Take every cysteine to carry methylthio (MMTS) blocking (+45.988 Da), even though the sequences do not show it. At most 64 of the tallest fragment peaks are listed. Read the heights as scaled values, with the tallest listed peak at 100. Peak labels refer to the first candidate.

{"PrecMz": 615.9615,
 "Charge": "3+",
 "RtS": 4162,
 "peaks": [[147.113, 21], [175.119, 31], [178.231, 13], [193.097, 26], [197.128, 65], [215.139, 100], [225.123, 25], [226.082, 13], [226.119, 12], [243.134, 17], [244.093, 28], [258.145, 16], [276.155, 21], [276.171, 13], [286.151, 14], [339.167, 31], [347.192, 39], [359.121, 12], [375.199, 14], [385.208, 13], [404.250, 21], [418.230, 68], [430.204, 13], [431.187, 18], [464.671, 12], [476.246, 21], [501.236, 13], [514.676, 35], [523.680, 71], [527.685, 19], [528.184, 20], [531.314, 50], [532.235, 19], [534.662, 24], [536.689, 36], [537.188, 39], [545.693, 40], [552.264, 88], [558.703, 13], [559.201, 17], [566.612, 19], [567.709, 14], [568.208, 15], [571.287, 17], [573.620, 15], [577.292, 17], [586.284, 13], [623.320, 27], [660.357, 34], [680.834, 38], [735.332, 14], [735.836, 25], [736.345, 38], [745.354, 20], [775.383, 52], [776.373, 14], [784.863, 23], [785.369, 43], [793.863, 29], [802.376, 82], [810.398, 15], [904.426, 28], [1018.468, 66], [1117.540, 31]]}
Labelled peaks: 147.113 y1, 276.155 y2, 347.192 y3, 418.230 y4, 531.314 y5, 660.357 y6, 775.383 y7, 904.426 y8, 1018.468 y9, 1117.540 y10, 623.320 y11²⁺, 680.834 y12²⁺, 745.354 y13²⁺, 802.376 y14²⁺, 243.134 b2, 258.145 y2-H2O, 736.345 y13-H2O²⁺, 793.863 y14-NH3²⁺, 225.123 b2-H2O, 339.167 b3-H2O, 810.398 b7-H2O, 215.139 a2, 226.082 internal-NE-H2O, 244.093 internal-NE, 359.121 internal-NED, 385.208 internal-ELAA
Top hit: ELNEDKVNEDELAAEK
ID confidence: secure, 99%
Modifications: none
Formula: C76H124N20O33
Theoretical neutral mass: 1844.8640 Da
Precursor error: -0.7 ppm
Explained intensity: 49%
Taxon: Mus musculus
Order not fixed by the main ion series: E1-L2

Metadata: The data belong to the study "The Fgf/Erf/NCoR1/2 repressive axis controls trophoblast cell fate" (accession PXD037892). The origin of the sample is Mus musculus. Sample conditions: strain: TSGFP trophoblast stem cell line; material: trophoblast stem cells; genotype: Tbl1x-3xFlag overexpression; treatment: PD0325901; dose: 3 µM; extract: anti-FLAG co-immunoprecipitation of nuclear extract, on-bead digest; method: Orbitrap Fusion Lumos. Protein digestion was performed with trypsin. Method used for fragmentation: HCD.